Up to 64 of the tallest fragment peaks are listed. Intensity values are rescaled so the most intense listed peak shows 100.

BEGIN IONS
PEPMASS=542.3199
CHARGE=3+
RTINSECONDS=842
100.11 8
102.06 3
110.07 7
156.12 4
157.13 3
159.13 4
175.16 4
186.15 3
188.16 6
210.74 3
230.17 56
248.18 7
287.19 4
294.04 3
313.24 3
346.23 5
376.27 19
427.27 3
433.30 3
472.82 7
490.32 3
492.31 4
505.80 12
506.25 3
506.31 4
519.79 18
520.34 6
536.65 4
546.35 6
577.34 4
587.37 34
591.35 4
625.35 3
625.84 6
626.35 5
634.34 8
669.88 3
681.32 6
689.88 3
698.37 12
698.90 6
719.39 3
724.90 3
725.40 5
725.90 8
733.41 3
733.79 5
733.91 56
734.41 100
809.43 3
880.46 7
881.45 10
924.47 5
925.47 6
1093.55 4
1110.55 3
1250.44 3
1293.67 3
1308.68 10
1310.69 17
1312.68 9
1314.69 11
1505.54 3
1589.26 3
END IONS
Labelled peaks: tag ion 230.17 | b1 287.19 | a2 346.23 | y1 376.27 | y4++ 472.82 | y2 490.32 | a3 506.25 | b5++ 519.79 | precursor-NH3+++ 536.65 | y5++ 546.35 | y3 587.37 | b7++ 625.35 | y7++ 669.88 | b4 681.32
Sequences that fit:
1. [+229.1629]-GSC[+57.0215]FK[+229.1629]PNK[+229.1629] (99%)
PTMs: a TMT 6/10/11-plex tag on the N-terminus, carbamidomethylation on C3, a TMT 6/10/11-plex tag on K5 and a TMT 6/10/11-plex tag on K8
Theoretical neutral mass: 1623.9375 Da
Error: +0.2 ppm
Intensity explained: 29%
Cleavages seen: 6 of 7
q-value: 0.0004

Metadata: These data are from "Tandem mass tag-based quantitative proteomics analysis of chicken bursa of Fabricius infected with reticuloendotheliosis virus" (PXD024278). The specimen is from Gallus gallus. Digested with trypsin. Instrument: Q Exactive Plus; fragmentation: HCD.